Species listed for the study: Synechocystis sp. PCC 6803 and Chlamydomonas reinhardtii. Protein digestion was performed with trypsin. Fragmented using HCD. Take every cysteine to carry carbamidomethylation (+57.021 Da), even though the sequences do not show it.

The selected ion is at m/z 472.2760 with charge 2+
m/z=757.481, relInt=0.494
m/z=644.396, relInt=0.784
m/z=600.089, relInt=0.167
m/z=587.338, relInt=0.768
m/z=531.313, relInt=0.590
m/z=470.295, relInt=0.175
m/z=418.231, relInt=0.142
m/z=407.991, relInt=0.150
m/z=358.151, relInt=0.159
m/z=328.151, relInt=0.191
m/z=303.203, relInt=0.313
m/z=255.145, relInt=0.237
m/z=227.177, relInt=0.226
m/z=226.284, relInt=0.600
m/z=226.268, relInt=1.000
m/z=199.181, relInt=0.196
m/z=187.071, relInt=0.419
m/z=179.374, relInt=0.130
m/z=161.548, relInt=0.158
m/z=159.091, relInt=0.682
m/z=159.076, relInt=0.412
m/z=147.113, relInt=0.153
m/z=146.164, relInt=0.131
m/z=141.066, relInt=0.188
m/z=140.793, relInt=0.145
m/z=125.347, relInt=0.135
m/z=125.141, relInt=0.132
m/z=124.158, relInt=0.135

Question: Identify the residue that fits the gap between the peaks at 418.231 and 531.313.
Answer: Delta = 113.082; match: leucine or isoleucine (L/I) (residue mass 113.084).

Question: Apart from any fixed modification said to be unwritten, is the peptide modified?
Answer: Negative.

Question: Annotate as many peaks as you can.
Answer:
y1 +K 147.113
y3 +GV 303.203
y4 +D 418.231
y5 +I 531.313
y6 +I 644.396
y7 +I 757.481
b2 +GE 187.071
a2 159.076

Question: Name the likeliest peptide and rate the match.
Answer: GEIIIDGVK
ID confidence: 0.99
Other candidates: none

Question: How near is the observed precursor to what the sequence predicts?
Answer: A theoretical m/z of 472.2766 puts the error at -1.2 ppm.

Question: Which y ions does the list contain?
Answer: y1, y3, y4, y5, y6 and y7.